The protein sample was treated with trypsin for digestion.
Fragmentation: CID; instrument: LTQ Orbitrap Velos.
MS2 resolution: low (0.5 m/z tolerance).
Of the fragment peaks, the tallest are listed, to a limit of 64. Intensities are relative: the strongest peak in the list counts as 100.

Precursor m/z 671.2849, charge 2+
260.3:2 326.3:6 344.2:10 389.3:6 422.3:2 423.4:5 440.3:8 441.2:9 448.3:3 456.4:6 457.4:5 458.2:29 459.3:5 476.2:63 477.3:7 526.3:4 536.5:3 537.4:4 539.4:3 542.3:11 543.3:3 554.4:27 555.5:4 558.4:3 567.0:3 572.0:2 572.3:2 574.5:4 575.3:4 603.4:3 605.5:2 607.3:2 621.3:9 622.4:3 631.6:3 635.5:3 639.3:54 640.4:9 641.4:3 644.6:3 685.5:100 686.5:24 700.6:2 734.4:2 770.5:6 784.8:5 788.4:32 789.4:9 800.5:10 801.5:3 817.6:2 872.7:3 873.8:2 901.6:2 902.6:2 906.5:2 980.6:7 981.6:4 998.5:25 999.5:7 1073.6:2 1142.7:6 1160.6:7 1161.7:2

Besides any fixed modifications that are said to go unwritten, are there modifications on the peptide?
No, none.

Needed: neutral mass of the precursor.
1340.555 Da. Working: subtract the proton mass 1.00728 from the m/z, then multiply by 2.

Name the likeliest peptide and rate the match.
NTQPIMDTDGSY
Probability correct: 99%

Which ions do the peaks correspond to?
b6 685.5 | y6-H2O 639.3 | y7 788.4 | b5 554.4 | y9 998.5 | b6 M+1 686.5 | y5 542.3 | b3 344.2 | b7 800.5 | y6-H2O M+1 640.4 | y4 or b4 441.2 | y7 M+1 789.4 | b11 1160.6 | y9-H2O 980.6 | a5 526.3 | y9-H2O M+1 981.6 | b5 M+1 555.5 | b5-NH3 537.4 | y5 M+1 543.3 | b5-H2O 536.5 | b7 M+1 801.5 | b11 M+1 1161.7 | b10 1073.6 | b8 901.6

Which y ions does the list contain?
y5, y7 and y9.

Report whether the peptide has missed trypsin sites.
The peptide contains none.